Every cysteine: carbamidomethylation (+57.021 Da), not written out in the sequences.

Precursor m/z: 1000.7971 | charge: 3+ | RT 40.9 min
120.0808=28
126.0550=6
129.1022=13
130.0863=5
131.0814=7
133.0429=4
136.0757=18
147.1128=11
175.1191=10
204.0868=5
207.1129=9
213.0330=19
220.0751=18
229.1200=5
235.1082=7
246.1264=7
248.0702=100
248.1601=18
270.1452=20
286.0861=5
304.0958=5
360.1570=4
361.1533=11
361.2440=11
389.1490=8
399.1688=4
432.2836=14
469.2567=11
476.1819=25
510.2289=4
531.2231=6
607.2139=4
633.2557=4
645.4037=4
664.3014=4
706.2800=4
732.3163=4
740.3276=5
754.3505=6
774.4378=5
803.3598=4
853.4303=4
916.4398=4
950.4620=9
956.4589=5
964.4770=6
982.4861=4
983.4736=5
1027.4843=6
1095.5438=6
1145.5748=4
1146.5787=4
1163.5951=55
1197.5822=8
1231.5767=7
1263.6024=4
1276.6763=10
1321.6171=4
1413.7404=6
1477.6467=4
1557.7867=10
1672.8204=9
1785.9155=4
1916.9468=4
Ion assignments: 147.1128: y1 | 248.1601: y2 | 361.2440: y3 | 432.2836: y4 | 645.4037: y6 | 774.4378: y7 | 1163.5951: y10 | 1276.6763: y11 | 1413.7404: y12 | 1557.7867: y14 | 1672.8204: y15 | 1785.9155: y16 | 1916.9468: y17 | 1095.5438: y20^2+ | 1197.5822: y22^2+ | 248.0702: b2 | 361.1533: b3 | 476.1819: b4 | 607.2139: b5 | 129.1022: y1-H2O | 130.0863: y1-NH3 | 1145.5748: y10-H2O | 1146.5787: y10-NH3 | 950.4620: y17-NH3^2+ | 220.0751: a2 | 207.1129: FS-CO internal | 229.1200: ID internal | 235.1082: FS internal | 304.0958: DMG internal | 360.1570: IDM internal | 389.1490: CID internal | 633.2557: PYEEN internal | 732.3163: PYEENV internal | 120.0808: imm. F | 133.0429: imm. C(cam) | 136.0757: imm. Y
Candidate: SCIDMGFSSVMIDGSHLPYEENVALTK - confident
Explained intensity: 72%
Bond coverage: 18 of 26
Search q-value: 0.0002
Order taken from the database: S1-C2, G6-F7, S8-V10, G14-S15, P18-E20, N22-V23

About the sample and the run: Digestion enzyme: trypsin. Instrument and fragmentation method: Q Exactive HF, HCD.